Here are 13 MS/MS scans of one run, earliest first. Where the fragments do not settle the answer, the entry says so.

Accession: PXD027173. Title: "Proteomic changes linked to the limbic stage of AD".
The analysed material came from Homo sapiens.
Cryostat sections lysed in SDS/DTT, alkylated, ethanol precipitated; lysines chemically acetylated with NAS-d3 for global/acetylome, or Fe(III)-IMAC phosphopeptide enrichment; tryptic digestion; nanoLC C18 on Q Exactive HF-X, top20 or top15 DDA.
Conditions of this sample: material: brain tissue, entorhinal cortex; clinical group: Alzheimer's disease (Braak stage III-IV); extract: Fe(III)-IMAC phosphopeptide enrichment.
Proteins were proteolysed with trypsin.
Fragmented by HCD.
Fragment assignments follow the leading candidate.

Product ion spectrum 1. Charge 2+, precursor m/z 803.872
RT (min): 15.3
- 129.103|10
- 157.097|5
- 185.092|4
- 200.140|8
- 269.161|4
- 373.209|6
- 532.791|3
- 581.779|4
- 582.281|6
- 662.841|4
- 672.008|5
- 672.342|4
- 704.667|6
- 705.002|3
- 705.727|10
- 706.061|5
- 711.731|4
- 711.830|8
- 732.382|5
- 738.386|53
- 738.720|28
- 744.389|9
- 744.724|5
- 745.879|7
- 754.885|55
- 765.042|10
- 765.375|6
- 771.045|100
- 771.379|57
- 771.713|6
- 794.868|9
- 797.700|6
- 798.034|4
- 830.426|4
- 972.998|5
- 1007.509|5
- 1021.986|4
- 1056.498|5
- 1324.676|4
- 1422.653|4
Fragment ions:
129.103 → y1-H2O
157.097 → a2
185.092 → b2
200.140 → y2-H2O
581.779 → b11-H3PO4²⁺
582.281 → b11-H3PO4²⁺ iso1
662.841 → y12-H3PO4²⁺
711.830 → y12²⁺
754.885 → parent-H3PO4²⁺
794.868 → parent-H2O²⁺
830.426 → y7
1324.676 → y12-H3PO4
1422.653 → y12
Hits:
1. SPPEAKS(ph)PEKEEAK, probability 60%
Measured neutral mass: 1605.729 Da

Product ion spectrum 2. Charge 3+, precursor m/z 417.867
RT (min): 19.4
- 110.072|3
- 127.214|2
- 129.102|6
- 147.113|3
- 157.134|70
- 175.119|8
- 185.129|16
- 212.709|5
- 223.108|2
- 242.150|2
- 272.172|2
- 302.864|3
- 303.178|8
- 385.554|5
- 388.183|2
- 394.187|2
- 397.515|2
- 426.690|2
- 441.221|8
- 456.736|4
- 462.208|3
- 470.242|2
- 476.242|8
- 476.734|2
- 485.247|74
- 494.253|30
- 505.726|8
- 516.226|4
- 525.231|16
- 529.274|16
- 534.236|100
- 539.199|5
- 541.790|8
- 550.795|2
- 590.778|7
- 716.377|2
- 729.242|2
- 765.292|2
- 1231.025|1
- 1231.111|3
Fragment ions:
157.134 → a2
175.119 → y1
185.129 → b2
242.150 → b3
303.178 → y3
394.187 → y11³⁺
426.690 → y7²⁺
456.736 → y9-H3PO4²⁺
462.208 → y8²⁺
485.247 → y10-H3PO4²⁺
505.726 → y9²⁺
525.231 → y10-H2O²⁺
529.274 → y5
534.236 → y10²⁺
541.790 → y11-H3PO4²⁺
590.778 → y11²⁺
Hits:
1. ALGSARS(ph)PEGAR, probability 99%
Calculated monoisotopic mass: 1250.5769 Da
Share of listed intensity explained: 76%
Cleavages seen: 8 of 11
Taxon: Homo sapiens
Measured neutral mass: 1250.579 Da

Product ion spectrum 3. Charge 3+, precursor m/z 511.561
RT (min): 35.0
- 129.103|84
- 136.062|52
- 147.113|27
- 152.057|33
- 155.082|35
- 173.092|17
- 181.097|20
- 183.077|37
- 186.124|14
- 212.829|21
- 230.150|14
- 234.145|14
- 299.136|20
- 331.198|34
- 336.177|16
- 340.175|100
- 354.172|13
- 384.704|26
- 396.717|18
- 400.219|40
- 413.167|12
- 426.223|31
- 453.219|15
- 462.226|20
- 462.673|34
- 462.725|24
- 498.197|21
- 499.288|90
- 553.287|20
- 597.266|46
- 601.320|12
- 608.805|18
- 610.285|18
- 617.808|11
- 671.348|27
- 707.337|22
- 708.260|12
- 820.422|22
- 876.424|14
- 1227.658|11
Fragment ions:
129.103 → y1-H2O
147.113 → y1
173.092 → a2
183.077 → b2-H2O
234.145 → y2
299.136 → y5²⁺
331.198 → y3
400.219 → y4-H3PO4
413.167 → b4-H2O
498.197 → y4
499.288 → y5-H3PO4
553.287 → y10-H3PO4²⁺
597.266 → y5
617.808 → y11-H3PO4²⁺
708.260 → b6-H2O
876.424 → y8-H3PO4
Hits:
1. EAETKS(ph)PLVS(ph)PSK, probability 90%
2. EAET(ph)KSPLVS(ph)PSK, probability 10%
Same sequence; the site is what is uncertain.
Calculated monoisotopic mass: 1531.6572 Da
Share of listed intensity explained: 45%
Cleavages seen: 5 of 12
Taxon: Homo sapiens
Measured neutral mass: 1531.661 Da

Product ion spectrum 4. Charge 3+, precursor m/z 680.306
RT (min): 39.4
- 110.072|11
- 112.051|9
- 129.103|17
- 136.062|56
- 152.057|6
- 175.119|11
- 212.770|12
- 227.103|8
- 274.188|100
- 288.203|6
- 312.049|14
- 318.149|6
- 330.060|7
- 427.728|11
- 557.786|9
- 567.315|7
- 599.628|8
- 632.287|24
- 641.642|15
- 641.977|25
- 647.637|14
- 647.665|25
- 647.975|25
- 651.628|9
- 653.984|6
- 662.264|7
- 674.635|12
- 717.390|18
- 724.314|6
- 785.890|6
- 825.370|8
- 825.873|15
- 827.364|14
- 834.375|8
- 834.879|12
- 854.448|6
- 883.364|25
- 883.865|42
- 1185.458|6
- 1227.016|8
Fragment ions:
110.072 → H immonium
175.119 → y1
227.103 → int. PE
274.188 → y2
427.728 → y7²⁺
557.786 → y9²⁺
632.287 → y16³⁺
674.635 → parent-NH3³⁺
717.390 → y6
785.890 → y14-H3PO4²⁺
825.873 → y14-H2O²⁺
827.364 → b9-H3PO4
834.375 → b16-H3PO4²⁺
834.879 → y14²⁺
854.448 → y7
883.364 → b16²⁺
883.865 → b16²⁺ iso1
1185.458 → b11
Hits:
1. SGPESGRSS(ph)PYHSQLDVR, probability 65%
2. SGPESGRS(ph)SPYHSQLDVR, probability 15%
3. SGPES(ph)GRSSPYHSQLDVR, probability 10%
Same sequence; the site is what is uncertain.
Taxon: Homo sapiens
Measured neutral mass: 2037.896 Da

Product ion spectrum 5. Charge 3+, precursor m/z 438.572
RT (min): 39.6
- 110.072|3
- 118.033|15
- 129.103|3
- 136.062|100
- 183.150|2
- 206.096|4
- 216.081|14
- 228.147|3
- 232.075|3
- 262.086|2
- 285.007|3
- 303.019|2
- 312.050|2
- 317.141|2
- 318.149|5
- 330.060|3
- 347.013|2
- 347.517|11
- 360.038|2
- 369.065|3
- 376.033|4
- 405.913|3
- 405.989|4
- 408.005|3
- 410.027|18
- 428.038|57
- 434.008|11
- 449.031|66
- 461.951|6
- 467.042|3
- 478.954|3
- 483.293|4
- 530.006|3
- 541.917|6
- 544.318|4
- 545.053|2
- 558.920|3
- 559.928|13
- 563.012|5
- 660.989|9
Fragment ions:
110.072 → H immonium
129.103 → y1-H2O
405.913 → parent-H3PO4³⁺
483.293 → y5-H3PO4
544.318 → y11-H3PO4²⁺
Hits:
1. KPISLGHPGS(ph)LK, probability 40%
2. KPIS(ph)LGHPGSLK, probability 15%
Same sequence; the site is what is uncertain.
Measured neutral mass: 1312.694 Da

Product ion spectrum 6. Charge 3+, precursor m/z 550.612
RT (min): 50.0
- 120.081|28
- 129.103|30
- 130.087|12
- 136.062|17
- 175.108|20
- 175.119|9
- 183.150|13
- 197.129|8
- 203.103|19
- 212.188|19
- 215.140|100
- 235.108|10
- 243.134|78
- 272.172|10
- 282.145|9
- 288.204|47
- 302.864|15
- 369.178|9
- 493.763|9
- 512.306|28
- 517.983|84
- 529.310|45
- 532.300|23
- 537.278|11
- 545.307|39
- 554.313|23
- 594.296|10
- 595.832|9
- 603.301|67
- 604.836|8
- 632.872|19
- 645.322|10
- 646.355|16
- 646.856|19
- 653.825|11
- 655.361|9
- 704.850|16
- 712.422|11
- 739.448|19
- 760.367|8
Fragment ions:
129.103 → y1-H2O
130.087 → y1-NH3
175.108 → int. TT-CO
203.103 → int. TT
215.140 → a2
243.134 → b2
529.310 → y4
554.313 → y10-H3PO4²⁺
594.296 → y10-H2O²⁺
603.301 → y10²⁺
604.836 → y11-H3PO4²⁺
653.825 → y11²⁺
655.361 → y12-H3PO4²⁺
739.448 → y6
Hits:
1. LETTPTTS(ph)PLPERK, probability 65%
2. LETTPT(ph)TSPLPERK, probability 15%
3. LETTPTT(ph)SPLPERK, probability 10%
Same sequence; the site is what is uncertain.
Taxon: Homo sapiens
Measured neutral mass: 1648.814 Da

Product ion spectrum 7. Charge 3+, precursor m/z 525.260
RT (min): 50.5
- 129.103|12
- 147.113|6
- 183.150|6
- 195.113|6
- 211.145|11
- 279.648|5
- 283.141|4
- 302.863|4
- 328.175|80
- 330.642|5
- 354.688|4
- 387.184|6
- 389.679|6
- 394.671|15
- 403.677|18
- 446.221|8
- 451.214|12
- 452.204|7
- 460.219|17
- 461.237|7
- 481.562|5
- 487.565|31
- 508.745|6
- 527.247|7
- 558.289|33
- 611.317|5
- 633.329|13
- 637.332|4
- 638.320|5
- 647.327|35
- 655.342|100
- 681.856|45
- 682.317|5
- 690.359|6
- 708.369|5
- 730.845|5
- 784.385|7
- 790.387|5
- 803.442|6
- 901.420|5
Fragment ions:
129.103 → y1-H2O
147.113 → y1
183.150 → a2
195.113 → int. PP
211.145 → b2
279.648 → y5²⁺
283.141 → int. PGQ
328.175 → y6²⁺
387.184 → y3-NH3
451.214 → b8-H2O²⁺
460.219 → b8²⁺
461.237 → y4
487.565 → y13³⁺
508.745 → b9²⁺
558.289 → y5
633.329 → y12-H3PO4²⁺
637.332 → y6-H2O
638.320 → y6-NH3
655.342 → y6
681.856 → y13-H3PO4²⁺
682.317 → y12²⁺
730.845 → y13²⁺
784.385 → y7
790.387 → b7
901.420 → b8-H2O
Hits:
1. LPS(ph)LGNKEPPGQEK, probability 99%
Calculated monoisotopic mass: 1572.7549 Da
Share of listed intensity explained: 76%
Cleavages seen: 7 of 13
Taxon: Homo sapiens
Measured neutral mass: 1572.758 Da

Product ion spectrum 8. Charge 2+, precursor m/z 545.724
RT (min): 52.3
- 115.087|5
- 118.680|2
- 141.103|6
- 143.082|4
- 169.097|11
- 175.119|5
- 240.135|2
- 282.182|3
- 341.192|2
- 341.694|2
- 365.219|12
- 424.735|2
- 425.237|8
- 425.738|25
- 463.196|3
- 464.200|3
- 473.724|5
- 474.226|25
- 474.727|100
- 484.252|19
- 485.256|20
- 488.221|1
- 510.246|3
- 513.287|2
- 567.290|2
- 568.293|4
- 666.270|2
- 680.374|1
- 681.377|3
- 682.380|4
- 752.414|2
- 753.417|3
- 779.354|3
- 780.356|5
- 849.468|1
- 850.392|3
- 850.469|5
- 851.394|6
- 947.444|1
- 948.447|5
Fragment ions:
175.119 → y1
Hits:
1. QGMS(ph)PTFSR, probability 55%
Measured neutral mass: 1089.433 Da

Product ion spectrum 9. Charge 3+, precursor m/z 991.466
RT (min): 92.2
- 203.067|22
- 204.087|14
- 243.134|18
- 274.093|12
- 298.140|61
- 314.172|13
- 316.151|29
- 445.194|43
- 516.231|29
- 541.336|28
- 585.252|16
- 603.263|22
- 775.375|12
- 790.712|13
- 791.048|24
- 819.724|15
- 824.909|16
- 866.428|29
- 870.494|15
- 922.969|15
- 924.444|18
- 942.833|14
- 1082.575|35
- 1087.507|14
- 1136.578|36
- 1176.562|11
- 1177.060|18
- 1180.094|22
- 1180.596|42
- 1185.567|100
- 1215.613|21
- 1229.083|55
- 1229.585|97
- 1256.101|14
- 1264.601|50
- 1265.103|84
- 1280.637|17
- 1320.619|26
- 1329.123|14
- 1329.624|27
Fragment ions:
203.067 → b2
243.134 → int. LE
298.140 → b3-H2O
314.172 → int. LEA
316.151 → b3
445.194 → b4
516.231 → b5
541.336 → y5
585.252 → b6-H2O
603.263 → b6
870.494 → y8
1082.575 → y10
1087.507 → y19²⁺
1136.578 → y21-H3PO4²⁺
1176.562 → y21-H2O²⁺
1177.060 → y21-NH3²⁺
1180.094 → y22-H3PO4²⁺
1180.596 → y22-H3PO4²⁺ iso1
1185.567 → y21²⁺
1215.613 → y23-H3PO4²⁺
1229.083 → y22²⁺
1229.585 → y22²⁺ iso1
1264.601 → y23²⁺
1265.103 → y23²⁺ iso1
1320.619 → y24-NH3²⁺
1329.123 → y24²⁺
1329.624 → y24²⁺ iso1
Hits:
1. DSLEASPVLEDNSSHKT(ph)PDSLEPSPLK, probability 70%
2. DSLEASPVLEDNSS(ph)HKTPDSLEPSPLK, probability 10%
3. DSLEASPVLEDNS(ph)SHKTPDSLEPSPLK, probability 10%
Same sequence; the site is what is uncertain.
Taxon: Homo sapiens
Measured neutral mass: 2971.376 Da

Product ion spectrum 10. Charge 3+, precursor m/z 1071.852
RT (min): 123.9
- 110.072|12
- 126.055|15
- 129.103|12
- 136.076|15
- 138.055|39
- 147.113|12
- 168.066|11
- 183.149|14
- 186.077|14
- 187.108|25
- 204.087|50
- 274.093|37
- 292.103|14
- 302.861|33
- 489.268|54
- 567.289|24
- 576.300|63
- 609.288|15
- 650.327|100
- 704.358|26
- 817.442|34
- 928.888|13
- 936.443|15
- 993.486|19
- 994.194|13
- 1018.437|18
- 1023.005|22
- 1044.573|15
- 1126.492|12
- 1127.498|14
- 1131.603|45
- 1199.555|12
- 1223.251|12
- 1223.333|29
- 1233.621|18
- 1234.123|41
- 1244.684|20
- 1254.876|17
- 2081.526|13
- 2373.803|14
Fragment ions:
110.072 → H immonium
129.103 → y1-H2O
147.113 → y1
187.108 → int. SV
489.268 → y5
567.289 → b6
576.300 → y6
650.327 → b7-H3PO4
704.358 → y7
817.442 → y8
928.888 → b19²⁺
936.443 → b20-H3PO4²⁺
1044.573 → y10
1126.492 → b11
1127.498 → b11 iso1
1131.603 → y11
1233.621 → y25²⁺
1234.123 → y25²⁺ iso1
1244.684 → y12
Hits:
1. HSVTAAT(ph)PPPSPTSGESGDLLSNLLQSPSSAK, probability 80%
2. HSVTAATPPPS(ph)PTSGESGDLLSNLLQSPSSAK, probability 5%
Same sequence; the site is what is uncertain.
Taxon: Homo sapiens
Measured neutral mass: 3212.534 Da

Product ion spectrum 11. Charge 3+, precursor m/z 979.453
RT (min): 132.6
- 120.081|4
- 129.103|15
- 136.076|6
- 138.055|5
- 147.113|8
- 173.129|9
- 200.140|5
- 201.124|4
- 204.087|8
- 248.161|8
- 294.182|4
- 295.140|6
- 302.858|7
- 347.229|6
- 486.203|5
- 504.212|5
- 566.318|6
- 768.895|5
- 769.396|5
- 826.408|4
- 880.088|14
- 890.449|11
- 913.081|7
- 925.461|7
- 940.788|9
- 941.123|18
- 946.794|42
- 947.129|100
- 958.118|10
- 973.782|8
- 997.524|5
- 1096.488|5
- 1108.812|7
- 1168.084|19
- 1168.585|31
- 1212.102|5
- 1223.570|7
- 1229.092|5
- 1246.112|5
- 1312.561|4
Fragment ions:
120.081 → F immonium
129.103 → y1-H2O
147.113 → y1
173.129 → a2
201.124 → b2
248.161 → y2
347.229 → y3
504.212 → b5-H3PO4
566.318 → y10²⁺
768.895 → y13²⁺
769.396 → y13²⁺ iso1
826.408 → y14²⁺
890.449 → y8
946.794 → parent-H3PO4³⁺
947.129 → parent-H3PO4³⁺ iso1
958.118 → parent-CH4SO³⁺
973.782 → parent-NH3³⁺
997.524 → y17²⁺
1168.084 → y20²⁺
1168.585 → y20²⁺ iso1
1246.112 → y22-H3PO4²⁺
Hits:
1. SLM(ox)SS(ph)PEDLTKDFEELKAEEVDVTK, probability 70%
2. SLM(ox)S(ph)SPEDLTKDFEELKAEEVDVTK, probability 20%
Same sequence; the site is what is uncertain.
Taxon: Homo sapiens
Measured neutral mass: 2935.337 Da

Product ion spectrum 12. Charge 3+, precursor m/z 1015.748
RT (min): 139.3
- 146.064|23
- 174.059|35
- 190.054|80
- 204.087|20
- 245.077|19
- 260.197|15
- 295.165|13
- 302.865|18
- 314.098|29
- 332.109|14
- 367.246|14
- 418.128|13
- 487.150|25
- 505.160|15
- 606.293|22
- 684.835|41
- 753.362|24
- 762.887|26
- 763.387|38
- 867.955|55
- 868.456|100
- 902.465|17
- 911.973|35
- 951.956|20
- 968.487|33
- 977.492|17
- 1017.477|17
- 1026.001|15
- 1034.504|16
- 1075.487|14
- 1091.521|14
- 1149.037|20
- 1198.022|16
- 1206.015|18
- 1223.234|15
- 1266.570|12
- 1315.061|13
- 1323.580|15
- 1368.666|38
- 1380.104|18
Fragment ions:
146.064 → a1
174.059 → b1
260.197 → y2
314.098 → int. EDS-H2O
332.109 → int. EDS
367.246 → int. PLR
418.128 → b3
487.150 → b4-H2O
505.160 → b4
606.293 → y5
684.835 → y11²⁺
753.362 → y6
762.887 → y12²⁺
763.387 → y12²⁺ iso1
867.955 → y14²⁺
868.456 → y14²⁺ iso1
902.465 → y15-H3PO4²⁺
1368.666 → y11
Hits:
1. (ac)-MEDSMDM(ox)DMS(ph)PLRPQNYLFGC(cam)ELK, probability 45%
2. (ac)-MEDSMDMDM(ox)S(ph)PLRPQNYLFGC(cam)ELK, probability 35%
3. (ac)-MEDSM(ox)DMDMS(ph)PLRPQNYLFGC(cam)ELK, probability 10%
Same sequence; the site is what is uncertain.
Taxon: Homo sapiens
Measured neutral mass: 3044.222 Da

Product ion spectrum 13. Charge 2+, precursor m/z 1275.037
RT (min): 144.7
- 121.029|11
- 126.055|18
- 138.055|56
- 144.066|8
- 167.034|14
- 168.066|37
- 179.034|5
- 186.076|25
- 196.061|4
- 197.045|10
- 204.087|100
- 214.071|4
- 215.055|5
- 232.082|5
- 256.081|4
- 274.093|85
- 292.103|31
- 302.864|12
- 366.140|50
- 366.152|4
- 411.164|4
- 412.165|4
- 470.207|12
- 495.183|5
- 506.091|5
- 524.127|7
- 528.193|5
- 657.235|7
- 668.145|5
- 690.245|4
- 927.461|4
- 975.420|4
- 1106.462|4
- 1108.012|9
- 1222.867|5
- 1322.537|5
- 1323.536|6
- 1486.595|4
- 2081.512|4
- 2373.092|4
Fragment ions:
411.164 → y3
975.420 → y9
1106.462 → y10
1322.537 → y12
1323.536 → y12 iso1
Hits:
1. DLTEFSELEYSEMGSSFSVS(ph)PK, probability 60%
Measured neutral mass: 2548.059 Da